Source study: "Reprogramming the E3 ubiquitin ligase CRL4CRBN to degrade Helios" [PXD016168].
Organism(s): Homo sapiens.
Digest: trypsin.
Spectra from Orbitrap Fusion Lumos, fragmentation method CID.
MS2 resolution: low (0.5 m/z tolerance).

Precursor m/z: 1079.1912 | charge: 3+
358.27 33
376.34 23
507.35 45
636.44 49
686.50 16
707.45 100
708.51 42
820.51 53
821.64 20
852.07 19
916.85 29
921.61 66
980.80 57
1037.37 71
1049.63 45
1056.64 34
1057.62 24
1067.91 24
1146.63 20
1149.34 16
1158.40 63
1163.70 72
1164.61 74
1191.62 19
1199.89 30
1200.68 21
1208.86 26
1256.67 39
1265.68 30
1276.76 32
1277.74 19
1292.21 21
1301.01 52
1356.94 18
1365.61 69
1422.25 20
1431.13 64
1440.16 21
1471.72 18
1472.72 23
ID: QPSK(tmt)EEEEEEEEEQLNQTLAEMK(tmt) - high, 99%
Modified residues: a TMT 6/10/11-plex tag on K4 and a TMT 6/10/11-plex tag on K23
Molecular formula: C129[13C]8H221N31[15N]2O54S
Mass error: +0.8 ppm
Bonds covered: 11 of 22
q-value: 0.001
From protein: pre-rRNA 2'-O-ribose RNA methyltransferase FTSJ3 (FTSJ3, Q8IY81)
Location: 354-376
Taxon: Homo sapiens
Measured neutral mass: 3234.552 Da
Labelled peaks: 707.45 is y4, 1163.70 is y8, 1037.37 is b15++, 1365.61 is b21++, 921.61 is y6, 1431.13 is b22++, 1158.40 is b17++, 980.80 is b14++, 820.51 is y5, 1301.01 is b20++, 636.44 is y3, 507.35 is y2, 1049.63 is y7, 708.51 is y4 iso1, 358.27 is y1-H2O, 1276.76 is y9, 916.85 is b13++, 1208.86 is b18++, 376.34 is y1, 821.64 is y5 iso1, 1146.63 is y8-NH3, 1277.74 is y9 iso1, 852.07 is b12++, 1149.34 is b17-H2O++